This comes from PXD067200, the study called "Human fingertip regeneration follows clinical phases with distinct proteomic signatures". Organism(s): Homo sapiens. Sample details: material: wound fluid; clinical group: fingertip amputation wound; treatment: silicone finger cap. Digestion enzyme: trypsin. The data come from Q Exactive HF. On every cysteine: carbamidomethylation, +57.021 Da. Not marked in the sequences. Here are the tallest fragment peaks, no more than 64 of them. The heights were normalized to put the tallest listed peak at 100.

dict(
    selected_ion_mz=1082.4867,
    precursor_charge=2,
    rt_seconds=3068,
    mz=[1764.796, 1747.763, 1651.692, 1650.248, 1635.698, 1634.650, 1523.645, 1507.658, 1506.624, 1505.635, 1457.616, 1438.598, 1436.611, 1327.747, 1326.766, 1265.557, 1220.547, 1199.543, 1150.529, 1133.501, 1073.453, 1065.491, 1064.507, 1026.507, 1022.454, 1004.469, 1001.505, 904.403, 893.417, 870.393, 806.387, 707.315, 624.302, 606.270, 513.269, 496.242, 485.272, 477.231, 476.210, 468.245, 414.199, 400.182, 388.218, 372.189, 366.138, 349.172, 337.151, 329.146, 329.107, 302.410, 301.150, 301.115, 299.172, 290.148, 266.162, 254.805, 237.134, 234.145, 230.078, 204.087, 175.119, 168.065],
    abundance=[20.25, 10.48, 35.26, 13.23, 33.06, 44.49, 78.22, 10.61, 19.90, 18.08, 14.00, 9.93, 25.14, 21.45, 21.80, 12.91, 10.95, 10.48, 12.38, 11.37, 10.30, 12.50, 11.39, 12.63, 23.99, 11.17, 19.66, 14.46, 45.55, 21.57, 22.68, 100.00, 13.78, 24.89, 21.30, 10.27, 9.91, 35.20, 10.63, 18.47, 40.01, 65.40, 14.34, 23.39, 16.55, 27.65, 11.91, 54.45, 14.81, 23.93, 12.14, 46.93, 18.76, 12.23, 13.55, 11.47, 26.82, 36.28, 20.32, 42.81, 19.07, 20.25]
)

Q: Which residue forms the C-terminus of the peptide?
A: Lysine, written K.

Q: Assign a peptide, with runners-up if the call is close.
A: VDNALQSGNS[Formyl]QESVTEQDSK
Confidence in the match: 90%

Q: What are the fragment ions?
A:
230.08: internal DN
234.15: y2
299.17: internal NAL
301.12: internal DNA
301.15: a3
329.15: b3
349.17: y3
372.19: a4
400.18: b4
414.20: internal DNAL
477.23: y4
485.27: a5
496.24: b5-NH3
513.27: b5
606.27: y5
624.30: b6-NH3
707.32: y6
806.39: y7
893.42: y8
1004.47: y9-H2O
1022.45: y9
1133.50: y10-NH3
1150.53: y10
1265.56: y11
1436.61: y13
1505.64: y14-H2O
1506.62: y14-NH3
1523.65: y14
1634.65: y15-NH3
1651.69: y15
1747.76: y16-NH3
1764.80: y16